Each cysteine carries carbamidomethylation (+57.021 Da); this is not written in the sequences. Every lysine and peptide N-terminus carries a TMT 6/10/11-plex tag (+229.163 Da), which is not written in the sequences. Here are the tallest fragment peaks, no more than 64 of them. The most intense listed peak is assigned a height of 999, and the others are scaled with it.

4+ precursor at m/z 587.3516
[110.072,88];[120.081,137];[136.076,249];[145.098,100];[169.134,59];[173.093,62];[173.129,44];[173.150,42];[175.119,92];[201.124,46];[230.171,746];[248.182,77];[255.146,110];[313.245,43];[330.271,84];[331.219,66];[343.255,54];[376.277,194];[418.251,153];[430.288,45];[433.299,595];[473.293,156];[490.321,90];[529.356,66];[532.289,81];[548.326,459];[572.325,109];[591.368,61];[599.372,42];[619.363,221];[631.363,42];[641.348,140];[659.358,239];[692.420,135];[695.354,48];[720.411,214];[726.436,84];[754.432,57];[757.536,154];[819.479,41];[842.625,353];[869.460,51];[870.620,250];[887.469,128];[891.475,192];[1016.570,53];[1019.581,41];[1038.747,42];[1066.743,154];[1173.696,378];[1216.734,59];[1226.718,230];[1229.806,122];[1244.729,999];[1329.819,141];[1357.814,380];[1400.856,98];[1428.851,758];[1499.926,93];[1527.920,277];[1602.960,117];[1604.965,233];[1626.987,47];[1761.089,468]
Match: TSPGSLDKIAVVTADGK (very strong, 99%)
Modified residues: only the fixed ones; Chemical formula: C95[13C]12H183N22[15N]3O32; Theoretical neutral mass: 2345.3775 Da; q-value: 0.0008; Protein's organism: Homo sapiens; Order not fixed by the main ion series: P3-G4, L6-D7
Interpreted peaks:
376.277  y1 +K
433.299  y2 +G
548.326  y3 +D
619.363  y4 +A
720.411  y5 +T
819.479  y6 +V
331.219  b1 +T
418.251  b2 +S
572.325  b4 +PG
659.358  b5 +S
887.469  b7 +LD
1244.729  b8 +K
1357.814  b9 +I
1428.851  b10 +A
1527.920  b11 +V
1626.987  b12 +V
641.348  b5-H2O
754.432  b6-H2O
869.460  b7-H2O
1226.718  b8-H2O
631.363  a5
1216.734  a8
1329.819  a9
1400.856  a10
1499.926  a11
1173.696  p++
145.098  internal TA-CO
173.093  internal TA
173.129  internal SL-CO
201.124  internal SL
473.293  internal DK
230.171  cleaved tag

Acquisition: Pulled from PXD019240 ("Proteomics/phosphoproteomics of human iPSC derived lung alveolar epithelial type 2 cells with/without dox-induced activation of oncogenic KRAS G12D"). The sample originates from Homo sapiens. Sample conditions: strain: iPSC line with NKX2-1 GFP and SFTPC tdTomato reporters; material: iPSC-derived alveolar epithelial type 2 cells; genotype: doxycycline-inducible KRAS G12D in AAVS1; extract: whole proteome; tmt mix: doxycycline vs vehicle. The proteins had been digested by trypsin. MS/MS acquired on Q Exactive HF-X. Peaks come from MaxQuant's processed lists, in which most multiply charged fragments are given as 1+.